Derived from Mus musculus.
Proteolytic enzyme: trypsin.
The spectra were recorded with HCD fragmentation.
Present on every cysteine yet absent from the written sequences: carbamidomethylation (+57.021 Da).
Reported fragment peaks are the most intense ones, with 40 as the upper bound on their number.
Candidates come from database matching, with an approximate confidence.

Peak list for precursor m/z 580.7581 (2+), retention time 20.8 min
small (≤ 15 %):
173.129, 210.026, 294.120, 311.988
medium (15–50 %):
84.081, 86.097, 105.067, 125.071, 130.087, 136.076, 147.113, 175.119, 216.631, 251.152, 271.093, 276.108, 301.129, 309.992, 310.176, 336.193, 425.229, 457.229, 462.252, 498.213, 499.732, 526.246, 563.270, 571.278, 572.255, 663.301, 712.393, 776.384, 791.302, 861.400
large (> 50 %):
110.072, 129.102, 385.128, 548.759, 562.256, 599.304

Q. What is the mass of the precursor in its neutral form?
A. That works out to 1159.502 Da: (m/z − 1.00728) × 2.

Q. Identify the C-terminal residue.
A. R, that is, arginine.

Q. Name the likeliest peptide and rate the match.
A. SCHLHGFM[Oxidation]R
Est. probability: 0.99

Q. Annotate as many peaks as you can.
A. {"86.097": "imm L/I", "110.072": "imm H", "175.119": "y1", "385.128": "b3", "425.229": "y7-CH4SO^2", "457.229": "y7^2", "498.213": "b4", "526.246": "y4", "548.759": "precursor-CH4SO^2", "572.255": "precursor-NH3^2", "599.304": "y5-CH4SO", "663.301": "y5", "712.393": "y6-CH4SO", "776.384": "y6"}

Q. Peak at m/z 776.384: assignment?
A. At m/z 776.384: y6, corresponding to the last 6 residues (LHGFMR), charge 1+.

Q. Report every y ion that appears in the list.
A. y1, y4, y5, y6 and y7.

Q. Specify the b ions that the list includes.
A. b3 and b4.

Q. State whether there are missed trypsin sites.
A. No, none.